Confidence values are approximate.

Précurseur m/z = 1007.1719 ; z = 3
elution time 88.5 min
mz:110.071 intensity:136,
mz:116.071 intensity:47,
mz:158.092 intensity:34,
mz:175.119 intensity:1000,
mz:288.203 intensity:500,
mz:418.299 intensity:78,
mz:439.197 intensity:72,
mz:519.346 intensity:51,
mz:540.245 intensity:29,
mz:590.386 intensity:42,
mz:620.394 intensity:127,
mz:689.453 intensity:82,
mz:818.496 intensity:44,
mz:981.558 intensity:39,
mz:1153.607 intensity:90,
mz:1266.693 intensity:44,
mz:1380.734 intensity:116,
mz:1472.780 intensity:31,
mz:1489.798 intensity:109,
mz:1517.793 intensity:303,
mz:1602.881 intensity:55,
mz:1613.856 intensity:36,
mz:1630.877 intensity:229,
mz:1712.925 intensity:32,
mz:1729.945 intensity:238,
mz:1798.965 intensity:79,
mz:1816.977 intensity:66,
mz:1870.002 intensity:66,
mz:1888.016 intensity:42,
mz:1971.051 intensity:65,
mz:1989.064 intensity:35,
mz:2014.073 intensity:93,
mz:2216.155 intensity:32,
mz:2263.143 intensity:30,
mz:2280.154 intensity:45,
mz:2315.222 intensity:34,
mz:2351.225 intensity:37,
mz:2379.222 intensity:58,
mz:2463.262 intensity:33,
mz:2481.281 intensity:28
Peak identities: [(175.119, "y1 +R"), (288.203, "y2 +L"), (439.197, "y3 +C(+47.98)"), (540.245, "y4 +T"), (418.299, "b1 +(+304.21)-L"), (519.346, "b2 +T"), (620.394, "b3 +T"), (818.496, "b5 +PT"), (981.558, "b6 +Y"), (1153.607, "b8 +GD"), (1266.693, "b9 +L"), (1380.734, "b10 +N"), (1517.793, "b11 +H"), (1630.877, "b12 +L"), (1729.945, "b13 +V"), (1816.977, "b14 +S"), (1888.016, "b15 +A"), (1989.064, "b16 +T"), (2280.154, "b19 +M(+15.99)SG"), (2379.222, "b20 +V"), (158.092, "y1-NH3"), (1613.856, "b12-NH3"), (1712.925, "b13-NH3"), (1798.965, "b14-H2O"), (1870.002, "b15-H2O"), (1971.051, "b16-H2O"), (2216.155, "b19-CH4SO"), (2263.143, "b19-NH3"), (2315.222, "b20-CH4SO"), (1489.798, "a11"), (1602.881, "a12"), (2351.225, "a20"), (110.071, "H immonium")]
Potential peptides:
  (+304.21)-LTTPTYGDLNHLVSATM(+15.99)SGVTTC(+47.98)LR, 90%
Mods: a TMTpro tag on the N-terminus, oxidation on M17 and trioxidation on C23
Elemental formula: C121[13C]7H212N32[15N]2O45S2
Theoretical neutral mass: 3018.4963 Da
Error: -0.8 ppm
Matched intensity: 92%
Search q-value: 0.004
Observed mass: 3018.494 Da
Stretches of unproven order: P4-T5, G7-D8, M17-G19

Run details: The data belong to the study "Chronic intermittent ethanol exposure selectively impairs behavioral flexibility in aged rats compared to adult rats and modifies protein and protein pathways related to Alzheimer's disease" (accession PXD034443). The sample was sourced from Rattus norvegicus. Sample details: material: hippocampus; time: aged (70 weeks old at start); tmt mix: ethanol gavage and water gavage rats; fraction: 7. The protease used was trypsin. Acquisition was done on Q Exactive HF.